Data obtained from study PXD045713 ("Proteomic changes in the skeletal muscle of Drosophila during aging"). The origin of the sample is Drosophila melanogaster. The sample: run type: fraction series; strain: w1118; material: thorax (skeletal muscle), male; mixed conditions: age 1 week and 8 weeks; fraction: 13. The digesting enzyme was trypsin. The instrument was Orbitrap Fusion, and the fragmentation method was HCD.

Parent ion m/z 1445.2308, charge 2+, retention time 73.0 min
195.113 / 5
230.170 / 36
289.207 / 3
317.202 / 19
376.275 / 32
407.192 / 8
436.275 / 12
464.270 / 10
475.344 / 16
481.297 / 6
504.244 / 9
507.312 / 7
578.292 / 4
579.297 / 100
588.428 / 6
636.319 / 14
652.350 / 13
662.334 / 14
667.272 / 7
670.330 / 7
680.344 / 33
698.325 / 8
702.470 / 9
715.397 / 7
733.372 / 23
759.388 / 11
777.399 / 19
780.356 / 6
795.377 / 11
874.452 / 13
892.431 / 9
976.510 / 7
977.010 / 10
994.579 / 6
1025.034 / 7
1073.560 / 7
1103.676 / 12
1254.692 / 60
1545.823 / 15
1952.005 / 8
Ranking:
  [TMT6plex]-SFDTPPPPM[Oxidation]EPGHPYYENIVK[TMT6plex] [99%]
Modified residues: a TMT 6/10/11-plex tag on the N-terminus, oxidation on M9 and a TMT 6/10/11-plex tag on K21 | Error: +0.3 ppm | Explained intensity: 74% | Cleavages seen: 13 of 20 | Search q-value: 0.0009 | Precursor neutral mass: 2888.447 Da
Marked peaks: 376.28 -> y1; 475.34 -> y2; 588.43 -> y3; 702.47 -> y4; 994.58 -> y6; 1254.69 -> y8; 1545.82 -> y11; 317.20 -> b1; 464.27 -> b2; 579.30 -> b3; 680.34 -> b4; 777.40 -> b5; 874.45 -> b6; 1952.01 -> y15-CH4SO; 662.33 -> b4-H2O; 759.39 -> b5-H2O; 289.21 -> a1; 436.28 -> a2; 652.35 -> a4; 195.11 -> PP internal; 667.27 -> PYYEN internal; 780.36 -> PYYENI internal; 230.17 -> tag ion